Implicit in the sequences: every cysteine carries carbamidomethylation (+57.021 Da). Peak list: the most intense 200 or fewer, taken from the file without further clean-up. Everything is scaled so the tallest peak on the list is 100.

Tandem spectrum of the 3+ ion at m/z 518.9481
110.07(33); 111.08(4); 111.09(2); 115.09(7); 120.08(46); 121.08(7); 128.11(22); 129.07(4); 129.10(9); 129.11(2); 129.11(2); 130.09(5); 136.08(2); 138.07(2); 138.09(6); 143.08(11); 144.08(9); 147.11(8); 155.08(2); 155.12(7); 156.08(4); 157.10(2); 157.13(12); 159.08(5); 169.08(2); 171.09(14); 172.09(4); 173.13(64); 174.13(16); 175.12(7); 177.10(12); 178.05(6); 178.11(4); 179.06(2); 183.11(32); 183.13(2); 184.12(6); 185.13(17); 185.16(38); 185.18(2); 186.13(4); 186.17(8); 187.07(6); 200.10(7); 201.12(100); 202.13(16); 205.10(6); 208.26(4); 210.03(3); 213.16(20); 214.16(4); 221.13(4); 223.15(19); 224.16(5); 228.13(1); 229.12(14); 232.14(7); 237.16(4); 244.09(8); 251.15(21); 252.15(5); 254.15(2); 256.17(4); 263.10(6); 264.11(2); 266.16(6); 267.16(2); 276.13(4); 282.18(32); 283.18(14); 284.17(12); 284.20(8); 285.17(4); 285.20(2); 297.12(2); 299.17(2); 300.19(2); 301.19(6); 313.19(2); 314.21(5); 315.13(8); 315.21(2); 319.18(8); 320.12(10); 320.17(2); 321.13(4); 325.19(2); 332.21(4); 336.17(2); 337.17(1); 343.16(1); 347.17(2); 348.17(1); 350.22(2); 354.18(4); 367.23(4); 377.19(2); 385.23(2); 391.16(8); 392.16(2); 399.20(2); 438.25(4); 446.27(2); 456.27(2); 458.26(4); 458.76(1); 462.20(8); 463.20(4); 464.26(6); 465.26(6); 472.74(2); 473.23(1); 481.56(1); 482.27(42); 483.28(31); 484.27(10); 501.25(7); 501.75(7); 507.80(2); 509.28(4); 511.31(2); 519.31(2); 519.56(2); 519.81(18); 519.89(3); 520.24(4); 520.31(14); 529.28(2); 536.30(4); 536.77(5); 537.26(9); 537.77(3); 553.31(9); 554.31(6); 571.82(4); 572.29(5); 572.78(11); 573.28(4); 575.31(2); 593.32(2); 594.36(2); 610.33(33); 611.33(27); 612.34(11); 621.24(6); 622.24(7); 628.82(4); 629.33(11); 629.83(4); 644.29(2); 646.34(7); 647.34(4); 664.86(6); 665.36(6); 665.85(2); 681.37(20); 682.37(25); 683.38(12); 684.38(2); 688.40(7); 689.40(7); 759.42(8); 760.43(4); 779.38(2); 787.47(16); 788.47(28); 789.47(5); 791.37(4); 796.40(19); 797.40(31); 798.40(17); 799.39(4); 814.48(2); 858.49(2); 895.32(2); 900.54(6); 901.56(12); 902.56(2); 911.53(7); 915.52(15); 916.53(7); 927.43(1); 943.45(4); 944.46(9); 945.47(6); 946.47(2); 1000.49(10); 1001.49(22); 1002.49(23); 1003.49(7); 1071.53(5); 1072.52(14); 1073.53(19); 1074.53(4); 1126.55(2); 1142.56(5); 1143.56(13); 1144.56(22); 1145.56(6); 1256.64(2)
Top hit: VTVIAAGFDAGAPTHK
Reliability: very high, 99%
PTMs: none; Chemical formula: C70H111N19O21; Precursor error: +1.5 ppm; Matched intensity: 37%; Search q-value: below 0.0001; Protein's organism: Amycolatopsis mediterranei
Peak labels: imm. H = 110.07, imm. H M+1 = 111.08, imm. F = 120.08, imm. F M+1 = 121.08, y1-18 = 129.10, y1-17 = 130.09, y1 = 147.11, a2 = 173.13, a2 M+1 = 174.13, b2-18 = 183.11, b2-18 M+1 = 184.12, internal AAG = 200.10, b2 = 201.12, b2 M+1 = 202.13, internal DAG = 244.09, internal IAA = 256.17, y2-18 = 266.16, y2-18 M+1 = 267.16, internal AGF = 276.13, b3-18 = 282.18, b3-18 M+1 = 283.18, y2 = 284.17, internal VIA = 284.20, internal VIA M+1 = 285.20, b3 = 300.19, internal IAAG = 313.19, internal TVI = 314.21, internal DAGA = 315.13, internal TVI M+1 = 315.21, internal GFD = 320.12, internal GFD M+1 = 321.13, internal PTH = 336.17, internal AAGF = 347.17, internal AGFD = 391.16, y4-18 = 464.26, y4 = 482.27, y5 = 553.31, y5 M+1 = 554.31, b7-18 = 594.36, y6 = 610.33, y7 = 681.37, y8 = 796.40, y10 = 1000.49, y11 = 1071.53, y12 = 1142.56
Probable co-eluting peptide: DLADAGVGVLHAHGPK [z=3] - b2 = 229.12, y3 = 301.19, y5 = 509.28, y6 = 646.34, y7 = 759.42, b9 = 798.40, y8 = 858.49, y9 = 915.52, b13 = 1256.64

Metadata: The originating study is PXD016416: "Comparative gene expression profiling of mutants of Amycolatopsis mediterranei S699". Taxon: Amycolatopsis mediterranei S699. Experimental condition: material: cells. Proteins were digested with trypsin. Spectrometer: Q Exactive.